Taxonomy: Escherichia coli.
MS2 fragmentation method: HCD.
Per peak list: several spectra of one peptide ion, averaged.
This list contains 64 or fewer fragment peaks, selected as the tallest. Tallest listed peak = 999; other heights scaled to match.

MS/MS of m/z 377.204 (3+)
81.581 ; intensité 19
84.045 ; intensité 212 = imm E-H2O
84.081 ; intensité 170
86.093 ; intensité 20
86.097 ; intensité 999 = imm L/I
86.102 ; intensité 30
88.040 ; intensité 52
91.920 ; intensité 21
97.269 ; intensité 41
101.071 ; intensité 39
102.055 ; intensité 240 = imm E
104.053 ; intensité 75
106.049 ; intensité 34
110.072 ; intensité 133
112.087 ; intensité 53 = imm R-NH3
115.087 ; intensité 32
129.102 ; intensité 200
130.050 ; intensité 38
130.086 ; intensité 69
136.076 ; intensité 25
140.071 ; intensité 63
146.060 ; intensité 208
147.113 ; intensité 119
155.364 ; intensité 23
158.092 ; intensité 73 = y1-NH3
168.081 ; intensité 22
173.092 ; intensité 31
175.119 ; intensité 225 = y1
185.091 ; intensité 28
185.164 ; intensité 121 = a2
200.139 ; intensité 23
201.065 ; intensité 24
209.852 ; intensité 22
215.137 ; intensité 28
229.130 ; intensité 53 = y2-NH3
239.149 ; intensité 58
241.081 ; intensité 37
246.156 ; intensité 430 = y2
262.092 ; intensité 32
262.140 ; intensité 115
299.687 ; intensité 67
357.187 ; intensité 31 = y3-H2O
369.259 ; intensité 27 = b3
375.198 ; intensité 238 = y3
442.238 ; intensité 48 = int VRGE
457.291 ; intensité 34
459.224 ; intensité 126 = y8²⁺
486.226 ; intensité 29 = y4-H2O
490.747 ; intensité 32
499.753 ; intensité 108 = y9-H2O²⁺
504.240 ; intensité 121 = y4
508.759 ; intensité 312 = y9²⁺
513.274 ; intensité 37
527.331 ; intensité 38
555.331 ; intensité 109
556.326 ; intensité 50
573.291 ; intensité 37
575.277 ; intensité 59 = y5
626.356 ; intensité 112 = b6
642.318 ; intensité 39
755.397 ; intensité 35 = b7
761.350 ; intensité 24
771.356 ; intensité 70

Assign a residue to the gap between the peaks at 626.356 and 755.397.
The distance between the peaks is 129.041, which fits the residue mass of glutamate (E), 129.043.

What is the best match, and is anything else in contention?
IVRGEAEQ(+0.98)AR (confidence 99%)

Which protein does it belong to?
Ribosome-recycling factor (frr, P0A805), residues 116 to 125.